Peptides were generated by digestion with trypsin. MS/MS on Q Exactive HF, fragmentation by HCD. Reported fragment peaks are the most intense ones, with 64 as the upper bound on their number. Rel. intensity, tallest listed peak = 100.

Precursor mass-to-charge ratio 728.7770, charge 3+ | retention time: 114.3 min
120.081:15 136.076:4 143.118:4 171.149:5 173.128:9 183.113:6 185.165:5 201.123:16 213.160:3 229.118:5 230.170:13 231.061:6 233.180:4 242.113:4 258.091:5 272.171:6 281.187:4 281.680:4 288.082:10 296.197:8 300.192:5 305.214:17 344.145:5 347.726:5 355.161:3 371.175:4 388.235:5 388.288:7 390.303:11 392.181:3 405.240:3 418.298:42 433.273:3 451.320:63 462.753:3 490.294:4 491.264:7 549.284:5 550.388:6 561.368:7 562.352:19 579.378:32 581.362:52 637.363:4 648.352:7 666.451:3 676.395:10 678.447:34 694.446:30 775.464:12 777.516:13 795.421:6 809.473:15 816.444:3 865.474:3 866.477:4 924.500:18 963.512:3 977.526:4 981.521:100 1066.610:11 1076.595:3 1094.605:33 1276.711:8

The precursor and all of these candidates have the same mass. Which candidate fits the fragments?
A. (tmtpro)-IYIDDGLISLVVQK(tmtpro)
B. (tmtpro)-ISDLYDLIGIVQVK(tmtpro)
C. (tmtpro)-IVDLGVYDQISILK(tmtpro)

Option: A; peptide: (tmtpro)-IYIDDGLISLVVQK(tmtpro).

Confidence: high, 99%
Ions assigned: 451.320 = y1 | 579.378 = y2 | 678.447 = y3 | 777.516 = y4 | 418.298 = b1 | 581.362 = b2 | 694.446 = b3 | 809.473 = b4 | 924.500 = b5 | 981.521 = b6 | 1094.605 = b7 | 561.368 = y2-H2O | 562.352 = y2-NH3 | 281.680 = y2-NH3(2+) | 963.512 = b6-H2O | 1076.595 = b7-H2O | 1276.711 = b9-H2O | 390.303 = a1 | 666.451 = a3 | 1066.610 = a7 | 173.128 = int(IS-CO) | 183.113 = int(IS-H2O) | 185.165 = int(LV-CO) | 201.123 = int(IS) | 213.160 = int(LV) | 229.118 = int(ID) | 231.061 = int(DD) | 288.082 = int(DDG) | 300.192 = int(SLV) | 344.145 = int(IDD) | 392.181 = int(YID) | 136.076 = imm(Y) | 305.214 = intact tag